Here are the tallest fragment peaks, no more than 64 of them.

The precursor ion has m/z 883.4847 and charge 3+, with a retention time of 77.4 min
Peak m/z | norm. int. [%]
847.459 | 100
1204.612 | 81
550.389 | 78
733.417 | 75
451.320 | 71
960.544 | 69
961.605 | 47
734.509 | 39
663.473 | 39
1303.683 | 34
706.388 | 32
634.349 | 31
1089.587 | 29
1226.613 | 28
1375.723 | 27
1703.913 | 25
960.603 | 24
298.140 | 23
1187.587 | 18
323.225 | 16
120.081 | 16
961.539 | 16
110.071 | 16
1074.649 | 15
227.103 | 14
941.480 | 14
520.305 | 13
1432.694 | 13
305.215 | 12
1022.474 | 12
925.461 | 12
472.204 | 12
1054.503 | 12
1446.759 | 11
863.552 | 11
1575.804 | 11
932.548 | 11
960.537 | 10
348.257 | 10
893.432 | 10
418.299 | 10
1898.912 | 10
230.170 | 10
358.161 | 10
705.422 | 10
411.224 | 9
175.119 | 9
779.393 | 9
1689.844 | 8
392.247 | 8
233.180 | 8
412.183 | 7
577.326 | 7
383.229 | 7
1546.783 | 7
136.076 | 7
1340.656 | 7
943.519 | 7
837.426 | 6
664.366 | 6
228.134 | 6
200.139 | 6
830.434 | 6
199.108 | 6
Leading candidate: [TMTpro]-SQGGVNIEDVAAENPEAIVK[TMTpro]
Posterior probability: 99%
Precursor error: +0.3 ppm
Cleavages seen: 17 of 19
Precursor neutral mass: 2647.432 Da
Cleavage: one end was not made by the enzyme
Residues the ladder does not order: A11-E13
Ions assigned: 451.32 is y1 | 550.39 is y2 | 663.47 is y3 | 734.51 is y4 | 863.55 is y5 | 960.60 is y6 | 1074.65 is y7 | 392.25 is b1 | 520.31 is b2 | 577.33 is b3 | 634.35 is b4 | 733.42 is b5 | 847.46 is b6 | 960.54 is b7 | 1089.59 is b8 | 1204.61 is b9 | 1303.68 is b10 | 830.43 is b6-NH3 | 943.52 is b7-NH3 | 1187.59 is b9-NH3 | 705.42 is a5 | 932.55 is a7 | 199.11 is int(PE-CO) | 200.14 is int(NI-CO) | 227.10 is int(PE) | 228.13 is int(NI) | 298.14 is int(PEA) | 358.16 is int(IED) | 411.22 is int(PEAI) | 412.18 is int(AENP) | 472.20 is int(NIED) | 305.22 is whole tag | 961.54 is b7 13C

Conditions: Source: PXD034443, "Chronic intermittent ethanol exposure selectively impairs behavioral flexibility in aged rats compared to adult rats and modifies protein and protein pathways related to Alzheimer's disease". The biological source of the sample is Rattus norvegicus. Experimental condition: material: hippocampus; time: aged (70 weeks old at start); tmt mix: ethanol gavage and water gavage rats; fraction: 15. The protease here was trypsin. Instrument = Q Exactive HF.